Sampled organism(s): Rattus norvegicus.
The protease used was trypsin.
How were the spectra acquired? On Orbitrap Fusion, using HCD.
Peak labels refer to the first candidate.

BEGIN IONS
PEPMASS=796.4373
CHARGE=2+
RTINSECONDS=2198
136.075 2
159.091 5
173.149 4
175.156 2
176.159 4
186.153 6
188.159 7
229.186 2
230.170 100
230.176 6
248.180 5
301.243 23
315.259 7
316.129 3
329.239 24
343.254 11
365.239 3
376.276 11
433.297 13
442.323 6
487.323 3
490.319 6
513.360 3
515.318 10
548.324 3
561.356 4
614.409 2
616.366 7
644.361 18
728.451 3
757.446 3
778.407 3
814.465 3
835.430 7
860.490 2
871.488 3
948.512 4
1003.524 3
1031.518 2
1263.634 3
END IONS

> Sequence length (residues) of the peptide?
10 residues.

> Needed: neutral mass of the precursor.
1590.860 Da, from (m/z − 1.00728) × 2.

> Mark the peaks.
y1 +K[TMT6plex] at 376.276, y2 +N at 490.319, y3 +A at 561.356, y5 +GC[Carbamidomethyl] at 778.407, y6 +G at 835.430, y7 +L at 948.512, y9 +WE at 1263.634, b1 +[TMT6plex]-V at 329.239, b2 +W at 515.318, b3 +E at 644.361, b4 +L at 757.446, b5 +G at 814.465, b6 +G at 871.488, b7 +C[Carbamidomethyl] at 1031.518, a1 at 301.243, a2 at 487.323, a3 at 616.366, a7 at 1003.524, internal-WE at 316.129, immonium W at 159.091, intact tag at 230.170

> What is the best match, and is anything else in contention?
[TMT6plex]-VWELGGC[Carbamidomethyl]ANK[TMT6plex] - near certain, 99%